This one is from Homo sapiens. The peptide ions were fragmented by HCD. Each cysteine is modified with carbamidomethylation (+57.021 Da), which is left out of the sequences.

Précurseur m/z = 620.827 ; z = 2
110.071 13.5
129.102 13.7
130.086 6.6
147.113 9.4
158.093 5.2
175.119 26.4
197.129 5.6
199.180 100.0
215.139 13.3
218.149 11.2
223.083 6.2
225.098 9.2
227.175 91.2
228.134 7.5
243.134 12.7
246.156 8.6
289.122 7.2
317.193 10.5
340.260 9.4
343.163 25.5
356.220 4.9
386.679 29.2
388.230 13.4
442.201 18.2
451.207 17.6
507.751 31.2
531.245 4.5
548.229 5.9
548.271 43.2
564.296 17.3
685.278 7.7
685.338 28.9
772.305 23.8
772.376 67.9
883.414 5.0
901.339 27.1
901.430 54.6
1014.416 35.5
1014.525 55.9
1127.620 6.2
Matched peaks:
175.119: y1+
246.156: y2+
317.193: y3+
388.230: y4+
343.163: y6++
386.679: y7++
227.175: b2+
340.260: b3+
158.093: y1-NH3+
199.180: a2+
215.139: internal LE-CO
225.098: internal SH
243.134: internal LE
356.220: internal LLE
110.071: imm H
Match: LLLESHCAAAR (confidence 99%)
Formula: C52H89N17O16S; Calculated mass: 1239.6394 Da; Intensity explained: 42%; Source protein: Myelin-associated glycoprotein (MAG, P20916); Position in protein: 415-425; Species: Homo sapiens; Residues whose order the peaks leave open: H6-C7